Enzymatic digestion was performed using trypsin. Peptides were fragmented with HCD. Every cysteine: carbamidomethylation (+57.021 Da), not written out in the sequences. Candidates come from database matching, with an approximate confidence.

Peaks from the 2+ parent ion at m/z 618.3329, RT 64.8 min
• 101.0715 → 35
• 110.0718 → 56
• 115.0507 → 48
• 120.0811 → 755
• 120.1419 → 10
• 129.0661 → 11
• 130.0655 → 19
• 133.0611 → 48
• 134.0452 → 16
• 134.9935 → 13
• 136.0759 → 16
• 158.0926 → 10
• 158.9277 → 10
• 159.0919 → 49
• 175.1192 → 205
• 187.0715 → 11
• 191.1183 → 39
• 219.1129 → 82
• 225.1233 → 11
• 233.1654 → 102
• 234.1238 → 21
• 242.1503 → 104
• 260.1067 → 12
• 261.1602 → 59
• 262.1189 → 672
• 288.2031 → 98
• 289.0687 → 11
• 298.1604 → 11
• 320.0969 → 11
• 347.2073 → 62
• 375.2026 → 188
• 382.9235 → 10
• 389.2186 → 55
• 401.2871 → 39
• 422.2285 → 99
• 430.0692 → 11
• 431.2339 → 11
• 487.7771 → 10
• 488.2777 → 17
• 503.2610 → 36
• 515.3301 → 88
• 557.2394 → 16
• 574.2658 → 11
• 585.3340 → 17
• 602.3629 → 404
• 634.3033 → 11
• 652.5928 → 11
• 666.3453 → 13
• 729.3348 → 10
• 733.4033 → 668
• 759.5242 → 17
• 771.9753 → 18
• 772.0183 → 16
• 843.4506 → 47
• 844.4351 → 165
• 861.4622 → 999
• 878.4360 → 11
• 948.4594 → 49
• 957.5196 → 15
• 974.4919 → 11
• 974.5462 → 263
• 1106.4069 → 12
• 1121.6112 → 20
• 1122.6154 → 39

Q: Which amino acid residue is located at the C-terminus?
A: R = arginine.

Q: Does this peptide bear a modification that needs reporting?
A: Yes. What should be reported: carbamylation on the N-terminus.

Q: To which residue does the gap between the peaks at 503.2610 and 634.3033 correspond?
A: Delta = 131.0423; match: methionine (M) (residue mass 131.0405).

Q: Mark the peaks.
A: 175.1192 y1; 288.2031 y2; 401.2871 y3; 515.3301 y4; 602.3629 y5; 733.4033 y6; 861.4622 y7; 431.2339 y7^2+; 974.5462 y8; 487.7771 y8^2+; 1121.6112 y9; 115.0507 b1; 262.1189 b2; 375.2026 b3; 503.2610 b4; 634.3033 b5; 948.4594 b8; 158.0926 y1-NH3; 585.3340 y5-NH3; 843.4506 y7-H2O; 844.4351 y7-NH3; 422.2285 y7-H2O^2+; 957.5196 y8-NH3; 234.1238 a2; 347.2073 a3; 233.1654 int FI-CO; 242.1503 int IQ; 260.1067 int QM; 261.1602 int FI; 389.2186 int FIQ; 101.0715 immonium Q; 120.0811 immonium F

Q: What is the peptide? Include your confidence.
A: [+43.0058]-AFIQMSNLIR
Chance of being right: 99%

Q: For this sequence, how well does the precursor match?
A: Theoretical m/z = 618.3319, thus error = +1.6 ppm.